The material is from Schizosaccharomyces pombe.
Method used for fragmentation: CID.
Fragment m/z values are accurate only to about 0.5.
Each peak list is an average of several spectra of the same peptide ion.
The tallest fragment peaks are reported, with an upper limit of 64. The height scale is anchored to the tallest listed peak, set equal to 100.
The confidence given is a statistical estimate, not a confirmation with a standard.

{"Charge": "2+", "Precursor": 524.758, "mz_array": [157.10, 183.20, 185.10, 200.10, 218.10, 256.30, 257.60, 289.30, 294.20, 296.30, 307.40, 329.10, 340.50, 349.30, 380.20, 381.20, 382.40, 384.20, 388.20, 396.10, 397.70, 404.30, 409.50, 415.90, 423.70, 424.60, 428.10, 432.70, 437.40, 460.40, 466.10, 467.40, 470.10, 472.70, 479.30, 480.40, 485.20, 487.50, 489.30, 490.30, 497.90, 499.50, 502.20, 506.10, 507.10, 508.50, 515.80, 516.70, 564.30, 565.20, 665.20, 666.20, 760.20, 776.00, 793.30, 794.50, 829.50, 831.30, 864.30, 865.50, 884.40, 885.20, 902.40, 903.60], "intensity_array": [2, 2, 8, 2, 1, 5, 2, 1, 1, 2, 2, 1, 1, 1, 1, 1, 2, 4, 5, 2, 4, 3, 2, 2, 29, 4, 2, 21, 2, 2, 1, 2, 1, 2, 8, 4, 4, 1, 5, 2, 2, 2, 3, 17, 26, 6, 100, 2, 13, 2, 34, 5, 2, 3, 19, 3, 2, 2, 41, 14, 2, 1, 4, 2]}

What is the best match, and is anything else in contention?
ALAQTC(+57.02)DAAK
Confidence: high, 99%

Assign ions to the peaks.
404.30 y(4) | 564.30 y(5) | 665.20 y(6) | 793.30 y(7) | 864.30 y(8) | 432.70 y(8)^2 | 489.30 y(9)^2 | 185.10 b(2) | 384.20 b(4) | 485.20 b(5) | 831.30 b(8) | 902.40 b(9) | 200.10 y(2)-H2O | 423.70 y(8)-H2O^2 | 884.40 b(9)-H2O | 157.10 a(2) | 515.80 parent-H2O^2 | 565.20 y(5)+i | 666.20 y(6)+i | 903.60 b(9)+i

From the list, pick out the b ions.
b2, b4, b5, b8 and b9.

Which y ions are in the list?
y4, y5, y6, y7, y8 and y9.